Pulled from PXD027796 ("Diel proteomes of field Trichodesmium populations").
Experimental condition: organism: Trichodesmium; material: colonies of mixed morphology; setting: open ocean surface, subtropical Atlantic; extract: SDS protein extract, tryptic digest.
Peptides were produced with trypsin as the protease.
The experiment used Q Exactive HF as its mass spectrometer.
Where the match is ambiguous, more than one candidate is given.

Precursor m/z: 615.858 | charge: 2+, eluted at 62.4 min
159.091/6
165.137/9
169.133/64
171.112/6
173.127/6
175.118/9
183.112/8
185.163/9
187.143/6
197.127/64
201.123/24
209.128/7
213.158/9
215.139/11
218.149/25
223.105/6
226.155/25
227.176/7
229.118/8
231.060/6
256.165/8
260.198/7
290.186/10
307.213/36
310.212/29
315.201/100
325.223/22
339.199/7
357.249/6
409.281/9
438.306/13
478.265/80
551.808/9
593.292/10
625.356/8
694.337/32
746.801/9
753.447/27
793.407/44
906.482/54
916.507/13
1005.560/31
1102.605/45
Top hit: KPVIVTDYPAK
Estimated confidence: 0.99
Calculated mass: 1229.7020 Da | Explained intensity: 85% | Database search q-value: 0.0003 | Order taken from the database: A10-K11
Peak assignments:
159.091/6 ?
165.137/9 ?
169.133/64 internal PV-CO
171.112/6 ?
173.127/6 ?
175.118/9 ?
183.112/8 ?
185.163/9 internal VI-CO
187.143/6 ?
197.127/64 internal PV
201.123/24 y2-NH3
209.128/7 b2-NH3
213.158/9 internal VI
215.139/11 ?
218.149/25 y2
223.105/6 ?
226.155/25 b2
227.176/7 ?
229.118/8 ?
231.060/6 ?
256.165/8 ?
260.198/7 ?
290.186/10 ?
307.213/36 b3-H2O
310.212/29 internal PVI
315.201/100 y3
325.223/22 b3
339.199/7 ?
357.249/6 ?
409.281/9 internal PVIV
438.306/13 b4
478.265/80 y4
551.808/9 y10²⁺
593.292/10 y5
625.356/8 internal PVIVTD
694.337/32 y6
746.801/9 ?
753.447/27 b7
793.407/44 y7
906.482/54 y8
916.507/13 b8
1005.560/31 y9
1102.605/45 y10